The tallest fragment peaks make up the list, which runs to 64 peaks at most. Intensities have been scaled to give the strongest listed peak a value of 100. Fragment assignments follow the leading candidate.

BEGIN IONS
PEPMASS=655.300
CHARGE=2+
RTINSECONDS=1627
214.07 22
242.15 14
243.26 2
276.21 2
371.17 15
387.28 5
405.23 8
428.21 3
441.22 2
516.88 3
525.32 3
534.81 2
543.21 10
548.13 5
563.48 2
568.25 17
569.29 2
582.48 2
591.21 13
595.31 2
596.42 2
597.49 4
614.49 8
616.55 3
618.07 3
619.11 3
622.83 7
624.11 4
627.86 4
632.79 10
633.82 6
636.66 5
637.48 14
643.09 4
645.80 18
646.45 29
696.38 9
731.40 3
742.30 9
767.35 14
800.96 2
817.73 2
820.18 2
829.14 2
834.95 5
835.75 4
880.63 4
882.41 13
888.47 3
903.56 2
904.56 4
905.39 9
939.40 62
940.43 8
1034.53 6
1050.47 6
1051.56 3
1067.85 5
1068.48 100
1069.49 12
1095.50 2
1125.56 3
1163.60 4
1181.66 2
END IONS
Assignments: a2 = 214.07 | b2 = 242.15 | y2 = 276.21 | b3 = 371.17 | y3-H2O = 387.28 | y3 = 405.23 | b4 = 428.21 | b5-H2O = 525.32 | y9++ = 534.81 | b5 = 543.21 | y4 = 568.25 | y4 M+1 = 569.29 | y10++ = 591.21 | p-H2O++ = 646.45 | y5 = 696.38 | b7 = 742.30 | y6 = 767.35 | y7 = 882.41 | b8-NH3 = 888.47 | b8 = 905.39 | y8 = 939.40 | y8 M+1 = 940.43 | b9 = 1034.53 | y9-H2O = 1050.47 | y9-H2O M+1 = 1051.56 | y9 = 1068.48 | y9 M+1 = 1069.49 | y10 = 1181.66
Ranked matches:
1. [+57.0215]-ALEGDAQYEEK 80%
2. anything else 20%

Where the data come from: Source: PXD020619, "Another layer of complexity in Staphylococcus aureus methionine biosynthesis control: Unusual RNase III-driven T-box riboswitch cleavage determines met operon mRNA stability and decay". The sample derives from Staphylococcus aureus subsp. aureus str. Newman. Proteins were cut into peptides with trypsin. Fragmentation by CID. Fragment masses are of low resolution, good to about 0.5 m/z.